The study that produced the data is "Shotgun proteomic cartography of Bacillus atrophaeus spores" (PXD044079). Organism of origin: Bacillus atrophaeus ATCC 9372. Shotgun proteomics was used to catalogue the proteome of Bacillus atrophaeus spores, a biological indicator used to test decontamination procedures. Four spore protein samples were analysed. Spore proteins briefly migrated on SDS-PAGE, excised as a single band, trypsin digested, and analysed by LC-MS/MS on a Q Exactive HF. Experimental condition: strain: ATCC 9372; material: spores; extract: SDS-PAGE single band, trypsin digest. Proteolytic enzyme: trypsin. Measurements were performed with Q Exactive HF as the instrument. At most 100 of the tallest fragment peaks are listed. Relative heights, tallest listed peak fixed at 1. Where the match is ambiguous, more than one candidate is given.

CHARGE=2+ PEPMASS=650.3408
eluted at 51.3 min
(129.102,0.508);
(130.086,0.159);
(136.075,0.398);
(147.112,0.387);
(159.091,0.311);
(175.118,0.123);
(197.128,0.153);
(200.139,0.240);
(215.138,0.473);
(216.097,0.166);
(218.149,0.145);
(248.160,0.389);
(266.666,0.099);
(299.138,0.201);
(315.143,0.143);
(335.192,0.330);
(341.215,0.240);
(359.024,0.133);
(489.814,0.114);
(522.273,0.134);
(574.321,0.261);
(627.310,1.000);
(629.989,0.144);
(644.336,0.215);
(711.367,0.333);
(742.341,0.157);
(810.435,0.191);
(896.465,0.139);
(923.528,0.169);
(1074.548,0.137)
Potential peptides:
1) SASMLVHGIGEAK, probability 99%
PTMs: none; Formula: C55H94N16O18S; Calculated monoisotopic mass: 1298.6653 Da; Mass error: +1.4 ppm; Intensity explained: 33%; Cleavages seen: 7 of 12; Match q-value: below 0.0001; Organism: Bacillus atrophaeus; Precursor neutral mass: 1298.667 Da
Interpreted peaks:
y1 +K 147.112
y2 +A 218.149
y6 574.321
y7 +H 711.367
y8 +V 810.435
y9 +L 923.528
b9 896.465
y1-H2O 129.102
y1-NH3 130.086
y2-H2O 200.139